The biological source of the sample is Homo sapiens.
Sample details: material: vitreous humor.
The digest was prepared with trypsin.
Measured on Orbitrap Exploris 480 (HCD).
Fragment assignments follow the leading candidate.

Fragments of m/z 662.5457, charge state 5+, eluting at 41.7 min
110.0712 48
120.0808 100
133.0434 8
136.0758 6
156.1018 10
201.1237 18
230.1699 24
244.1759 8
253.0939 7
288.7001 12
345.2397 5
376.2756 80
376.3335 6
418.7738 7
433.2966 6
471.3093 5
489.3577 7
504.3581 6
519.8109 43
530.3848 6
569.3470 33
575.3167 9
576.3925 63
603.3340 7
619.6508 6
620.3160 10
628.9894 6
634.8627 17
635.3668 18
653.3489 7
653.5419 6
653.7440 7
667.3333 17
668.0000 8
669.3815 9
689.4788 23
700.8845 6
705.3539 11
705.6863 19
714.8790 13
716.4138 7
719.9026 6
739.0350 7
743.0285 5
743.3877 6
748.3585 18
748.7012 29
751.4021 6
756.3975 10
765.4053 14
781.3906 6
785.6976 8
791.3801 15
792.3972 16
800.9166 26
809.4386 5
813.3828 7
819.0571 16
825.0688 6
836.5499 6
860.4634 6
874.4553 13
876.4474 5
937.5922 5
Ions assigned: 376.2756: y1 +K[+229.1629]; 576.3925: y2 +K[+72.0211]; 288.7001: y2 2+; 689.4788: y3 +L; 345.2397: y3 2+; 836.5499: y4 +F; 418.7738: y4 2+; 937.5922: y5 +T; 519.8109: b7 2+; 569.3470: b8 2+ +V; 634.8627: b9 2+ +M; 714.8790: b10 2+ +C[+57.0215]; 765.4053: b11 2+ +T; 800.9166: b12 2+ +A; 874.4553: b13 2+ +F; 628.9894: b14 3+ +H; 667.3333: b15 3+ +D; 705.3539: b16 3+ +N; 748.3585: b17 3+ +E; 791.3801: b18 3+ +E; 825.0688: b19 3+ +T; 756.3975: b11-H2O 2+; 792.3972: b12-NH3 2+; 253.0939: internal HD; 110.0712: imm H; 120.0808: imm F; 133.0434: imm C(cam); 230.1699: tag ion; 635.3668: b9 2+ isotope; 705.6863: b16 3+ isotope
Rank 1: [+229.1629]-LVRPEVDVMC[+57.0215]TAFHDNEETFLK[+72.0211]K[+229.1629]
Conf.: favoured, 75%